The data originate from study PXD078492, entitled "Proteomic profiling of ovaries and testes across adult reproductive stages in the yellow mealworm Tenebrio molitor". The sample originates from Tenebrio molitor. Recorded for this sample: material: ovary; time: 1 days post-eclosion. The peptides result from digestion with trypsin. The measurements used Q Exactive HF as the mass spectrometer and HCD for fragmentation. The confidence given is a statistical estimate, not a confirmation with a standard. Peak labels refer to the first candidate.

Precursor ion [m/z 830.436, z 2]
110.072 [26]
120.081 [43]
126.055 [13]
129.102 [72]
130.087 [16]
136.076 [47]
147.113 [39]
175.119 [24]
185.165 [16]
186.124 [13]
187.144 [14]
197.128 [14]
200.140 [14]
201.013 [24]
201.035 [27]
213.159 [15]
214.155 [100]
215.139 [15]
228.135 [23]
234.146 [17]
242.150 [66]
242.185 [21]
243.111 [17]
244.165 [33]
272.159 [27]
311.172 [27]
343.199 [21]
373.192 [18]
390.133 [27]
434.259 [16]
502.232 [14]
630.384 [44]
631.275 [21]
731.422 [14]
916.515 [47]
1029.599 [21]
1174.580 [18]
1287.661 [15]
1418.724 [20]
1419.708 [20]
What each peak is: 147.113 [y1] | 234.146 [y2] | 434.259 [y4] | 630.384 [y6] | 731.422 [y7] | 916.515 [y9] | 1029.599 [y10] | 1287.661 [y12] | 1418.724 [y13] | 242.150 [b2] | 373.192 [b3] | 502.232 [b4] | 631.275 [b5] | 129.102 [y1-18] | 130.087 [y1-17] | 214.155 [a2] | 197.128 [internal PV] | 390.133 [internal MEE]
ID: (cam)-AIMEEIGQTPVSLSK
Posterior probability: 0.70
Close rivals: none found